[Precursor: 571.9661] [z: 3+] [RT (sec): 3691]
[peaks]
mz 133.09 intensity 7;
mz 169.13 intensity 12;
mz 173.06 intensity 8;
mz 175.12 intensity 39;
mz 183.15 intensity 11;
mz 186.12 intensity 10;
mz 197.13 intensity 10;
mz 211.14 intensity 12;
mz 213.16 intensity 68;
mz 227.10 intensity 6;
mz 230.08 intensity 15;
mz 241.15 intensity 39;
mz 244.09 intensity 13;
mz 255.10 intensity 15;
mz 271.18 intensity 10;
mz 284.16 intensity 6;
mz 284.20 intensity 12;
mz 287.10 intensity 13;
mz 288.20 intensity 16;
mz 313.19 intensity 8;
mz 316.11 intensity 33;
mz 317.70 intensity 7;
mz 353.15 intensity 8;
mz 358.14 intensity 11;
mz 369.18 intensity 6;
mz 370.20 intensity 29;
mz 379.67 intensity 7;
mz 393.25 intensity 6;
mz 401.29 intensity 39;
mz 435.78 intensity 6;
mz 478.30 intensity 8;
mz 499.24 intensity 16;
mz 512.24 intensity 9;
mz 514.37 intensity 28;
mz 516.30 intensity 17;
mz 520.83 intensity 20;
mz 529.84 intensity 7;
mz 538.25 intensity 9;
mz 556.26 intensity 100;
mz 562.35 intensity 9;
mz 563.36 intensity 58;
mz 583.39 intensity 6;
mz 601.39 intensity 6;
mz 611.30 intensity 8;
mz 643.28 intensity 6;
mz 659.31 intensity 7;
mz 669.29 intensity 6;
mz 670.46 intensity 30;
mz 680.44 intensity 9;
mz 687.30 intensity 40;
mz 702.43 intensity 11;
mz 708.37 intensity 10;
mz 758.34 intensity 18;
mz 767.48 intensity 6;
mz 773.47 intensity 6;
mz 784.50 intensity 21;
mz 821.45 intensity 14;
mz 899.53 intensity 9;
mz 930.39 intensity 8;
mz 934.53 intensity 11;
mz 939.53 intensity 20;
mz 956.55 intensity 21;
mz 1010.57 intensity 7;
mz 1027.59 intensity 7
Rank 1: (+26.02)-TLEEGMAGDNVGLLLR
Posterior probability: 90%
Also possible: -
Mods: an acetaldehyde adduct on the N-terminus
Precursor mass error: -0.1 ppm
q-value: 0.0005
Protein match: Elongation factor Tu (tuf, P74227)
Protein positions: 265-280
Protein's organism: Synechocystis sp.
Ion assignments: y1+ +R 175.12; y2+ +L 288.20; y3+ +L 401.29; y4+ +L 514.37; y6+ +VG 670.46; y7+ +N 784.50; y8+ +D 899.53; y9+ +G 956.55; y10+ +A 1027.59; b2+ +(+26.02)-TL 241.15; b3+ +E 370.20; b4+ +E 499.24; b5+ +G 556.26; b6+ +M 687.30; b7+ +A 758.34; b9+ +GD 930.39; y2-NH3+ 271.18; y7-NH3+ 767.48; y9-NH3+ 939.53; y10-NH3+ 1010.57; b5-H2O+ 538.25; b6-H2O+ 669.29; a2+ 213.16; a6+ 659.31; internal-GD 173.06; internal-DN 230.08; internal-AGD 244.09; internal-GLL 284.20; internal-GDN 287.10; internal-EEG 316.11; internal-AGDN 358.14

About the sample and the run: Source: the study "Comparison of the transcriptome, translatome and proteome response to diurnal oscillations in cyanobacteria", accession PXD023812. Derived from Synechocystis sp. PCC 6803 substr. GT-I. Enzymatic digestion was performed using trypsin. Instrument used: Q Exactive HF. Fragmentation used: HCD.